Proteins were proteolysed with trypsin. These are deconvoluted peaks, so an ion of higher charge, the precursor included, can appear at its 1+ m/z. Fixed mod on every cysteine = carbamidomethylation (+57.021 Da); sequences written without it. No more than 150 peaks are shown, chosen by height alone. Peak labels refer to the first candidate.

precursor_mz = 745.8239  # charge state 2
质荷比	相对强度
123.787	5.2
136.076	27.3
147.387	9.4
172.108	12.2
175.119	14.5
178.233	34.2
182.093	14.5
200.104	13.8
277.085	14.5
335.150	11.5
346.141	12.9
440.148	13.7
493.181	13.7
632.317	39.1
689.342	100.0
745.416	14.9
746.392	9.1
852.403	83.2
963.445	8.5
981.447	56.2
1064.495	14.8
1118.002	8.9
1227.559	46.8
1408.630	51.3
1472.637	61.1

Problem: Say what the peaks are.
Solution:
136.076 → Y immonium
172.108 → a2
175.119 → y1
182.093 → b2-H2O
200.104 → b2
277.085 → int. M[Oxidation]E
335.150 → y2
346.141 → b3-NH3
440.148 → int. YM[Oxidation]E
493.181 → b4-NH3
632.317 → y5
689.342 → y6
852.403 → y7
963.445 → y8-H2O
981.447 → y8

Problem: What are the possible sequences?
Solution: QAYM[Oxidation]EYGPSICR, 99%

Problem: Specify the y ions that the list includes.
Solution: y1, y2, y5, y6, y7 and y8.

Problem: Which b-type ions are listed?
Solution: b2.

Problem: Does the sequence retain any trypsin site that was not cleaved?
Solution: No site was missed.

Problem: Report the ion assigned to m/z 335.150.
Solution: m/z 335.150 is identified as y2, representing the last 2 residues (CR), charge 1+.